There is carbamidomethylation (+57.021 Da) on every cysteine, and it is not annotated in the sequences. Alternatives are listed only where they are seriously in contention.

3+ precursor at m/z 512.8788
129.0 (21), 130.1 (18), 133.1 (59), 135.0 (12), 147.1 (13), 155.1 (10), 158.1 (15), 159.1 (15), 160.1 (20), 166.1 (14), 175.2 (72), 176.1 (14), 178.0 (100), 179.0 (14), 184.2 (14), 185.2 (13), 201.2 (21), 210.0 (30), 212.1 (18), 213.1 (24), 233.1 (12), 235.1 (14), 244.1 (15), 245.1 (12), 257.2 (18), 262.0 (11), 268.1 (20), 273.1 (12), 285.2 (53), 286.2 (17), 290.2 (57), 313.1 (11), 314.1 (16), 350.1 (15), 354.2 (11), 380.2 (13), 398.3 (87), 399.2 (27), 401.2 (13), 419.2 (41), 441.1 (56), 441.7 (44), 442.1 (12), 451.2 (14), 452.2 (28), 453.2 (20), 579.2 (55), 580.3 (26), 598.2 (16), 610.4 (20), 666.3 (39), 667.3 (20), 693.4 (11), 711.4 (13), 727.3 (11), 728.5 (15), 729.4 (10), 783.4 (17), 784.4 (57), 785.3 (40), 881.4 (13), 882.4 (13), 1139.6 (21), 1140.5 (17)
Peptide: IFHPDTCSCEDR
Match probability: 0.80
Other possibilities: LFHPDTCSCEDR - 0.15
Mass alone cannot separate the I and L versions.
Neutral mass: 1535.615 Da
Ion assignments (best match):
* 175.2 = y1 +R
* 290.2 = y2 +D
* 419.2 = y3 +E
* 579.2 = y4 +C
* 666.3 = y5 +S
* 1139.6 = y9
* 398.3 = b3 +IFH
* 610.4 = b5 +PD
* 711.4 = b6 +T
* 158.1 = y1-NH3
* 401.2 = y3-H2O
* 693.4 = b6-H2O
* 233.1 = a2
* 399.2 = b3 isotope
* 580.3 = y4 isotope
* 667.3 = y5 isotope
* 1140.5 = y9 isotope

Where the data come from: Enzyme: trypsin. Peptide fragmentation: HCD. Fragment masses are of low resolution, good to about 0.5 m/z.